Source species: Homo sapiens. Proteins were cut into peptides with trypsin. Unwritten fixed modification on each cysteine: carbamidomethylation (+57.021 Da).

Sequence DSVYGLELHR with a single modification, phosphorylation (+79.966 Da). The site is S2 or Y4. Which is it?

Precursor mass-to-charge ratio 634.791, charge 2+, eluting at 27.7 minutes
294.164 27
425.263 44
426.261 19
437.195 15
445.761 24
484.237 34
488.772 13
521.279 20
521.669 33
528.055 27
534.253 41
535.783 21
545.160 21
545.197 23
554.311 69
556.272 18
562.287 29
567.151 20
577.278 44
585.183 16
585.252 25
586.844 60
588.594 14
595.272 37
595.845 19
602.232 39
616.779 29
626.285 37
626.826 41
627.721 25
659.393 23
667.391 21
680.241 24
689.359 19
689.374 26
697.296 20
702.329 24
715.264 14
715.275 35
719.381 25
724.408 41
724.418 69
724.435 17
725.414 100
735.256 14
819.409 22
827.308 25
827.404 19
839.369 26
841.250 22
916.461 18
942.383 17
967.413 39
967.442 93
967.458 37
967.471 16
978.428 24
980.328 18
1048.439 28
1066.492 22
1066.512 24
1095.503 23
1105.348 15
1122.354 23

Modification at Y4 explains y7 at 967.442 and y8 at 1066.512; modification at S2 does not. The modification is assigned to Y4: DSVY(ph)GLELHR.

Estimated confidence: 0.99
Fragment matches: y3 (425.263), y4 (554.311), y5 (667.391), y6 (724.408), y7 (967.442), y8 (1066.512), y9++ (577.278), b4 (545.160), b6 (715.275), precursor-NH3++ (626.285)